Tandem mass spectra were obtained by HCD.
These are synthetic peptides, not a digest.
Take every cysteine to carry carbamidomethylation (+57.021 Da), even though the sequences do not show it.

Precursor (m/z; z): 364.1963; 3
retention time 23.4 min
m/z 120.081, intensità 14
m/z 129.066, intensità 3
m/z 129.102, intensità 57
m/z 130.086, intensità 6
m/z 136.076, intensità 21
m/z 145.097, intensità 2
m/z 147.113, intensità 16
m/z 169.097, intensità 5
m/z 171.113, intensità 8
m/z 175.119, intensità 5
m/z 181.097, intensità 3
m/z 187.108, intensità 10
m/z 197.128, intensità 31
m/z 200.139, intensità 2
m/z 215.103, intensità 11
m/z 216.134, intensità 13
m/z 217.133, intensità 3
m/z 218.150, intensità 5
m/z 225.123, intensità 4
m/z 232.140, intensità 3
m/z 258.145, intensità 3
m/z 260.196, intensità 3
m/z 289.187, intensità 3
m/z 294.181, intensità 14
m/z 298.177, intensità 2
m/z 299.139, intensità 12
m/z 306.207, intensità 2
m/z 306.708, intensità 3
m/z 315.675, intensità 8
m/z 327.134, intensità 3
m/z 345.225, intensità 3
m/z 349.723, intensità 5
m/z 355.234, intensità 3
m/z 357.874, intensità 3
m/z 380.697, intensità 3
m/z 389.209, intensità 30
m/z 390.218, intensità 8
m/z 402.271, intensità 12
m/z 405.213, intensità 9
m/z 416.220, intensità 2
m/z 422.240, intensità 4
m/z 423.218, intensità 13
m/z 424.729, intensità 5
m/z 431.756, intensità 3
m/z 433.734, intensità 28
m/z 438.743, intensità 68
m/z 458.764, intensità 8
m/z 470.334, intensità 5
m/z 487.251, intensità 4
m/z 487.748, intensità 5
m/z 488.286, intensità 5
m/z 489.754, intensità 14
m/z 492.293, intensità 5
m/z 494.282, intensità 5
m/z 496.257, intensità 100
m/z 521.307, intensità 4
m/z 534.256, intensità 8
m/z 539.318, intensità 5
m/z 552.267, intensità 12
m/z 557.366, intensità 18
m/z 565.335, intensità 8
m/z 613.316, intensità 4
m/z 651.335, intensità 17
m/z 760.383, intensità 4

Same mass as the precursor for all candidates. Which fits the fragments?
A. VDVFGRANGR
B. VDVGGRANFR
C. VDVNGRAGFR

VDVFGRANGR, listed as A. Matched b and y ions by option: 7 for A, 5 for B and 5 for C.

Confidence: very strong
Peak identities:
- 496.257: y9^2
- 438.743: y8^2
- 389.209: y7^2
- 120.081: imm. F
- 215.103: b2
- 187.108: a2
- 315.675: y6^2
- 175.119: y1
- 487.748: y9-NH3^2
- 613.316: y6-NH3
- 760.383: y7-NH3
- 487.251: y9-H2O^2
- 380.697: y7-NH3^2
- 232.140: y2